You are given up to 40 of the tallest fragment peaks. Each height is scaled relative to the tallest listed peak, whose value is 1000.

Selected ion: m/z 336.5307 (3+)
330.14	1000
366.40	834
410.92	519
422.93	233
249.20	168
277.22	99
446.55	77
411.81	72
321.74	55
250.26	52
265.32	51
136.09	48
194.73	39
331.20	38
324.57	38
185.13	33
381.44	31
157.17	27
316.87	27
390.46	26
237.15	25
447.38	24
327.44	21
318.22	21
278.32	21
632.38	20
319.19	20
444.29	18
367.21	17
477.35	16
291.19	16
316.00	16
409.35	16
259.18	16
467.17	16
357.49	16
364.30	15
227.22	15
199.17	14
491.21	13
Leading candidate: YLVDEIKK
P(correct): 0.99
Explained intensity: 37%; Cleavages seen: 4 of 7; Neutral mass: 1006.570 Da
Fragment ions: y3 2+ 194.73, a2 249.20, b2 277.22, y5 2+ 316.87, y6 2+ 366.40, y7 2+ 422.93, y5 632.38

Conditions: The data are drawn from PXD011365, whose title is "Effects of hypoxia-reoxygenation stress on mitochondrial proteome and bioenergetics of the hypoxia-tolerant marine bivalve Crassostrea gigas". The sample was obtained from Magallana gigas. Recorded for this sample: material: gill mitochondria; extract: phosphoprotein-enriched mitochondrial proteins. Proteins were cut into peptides with trypsin. Expect fragment mass errors of up to 0.5 m/z.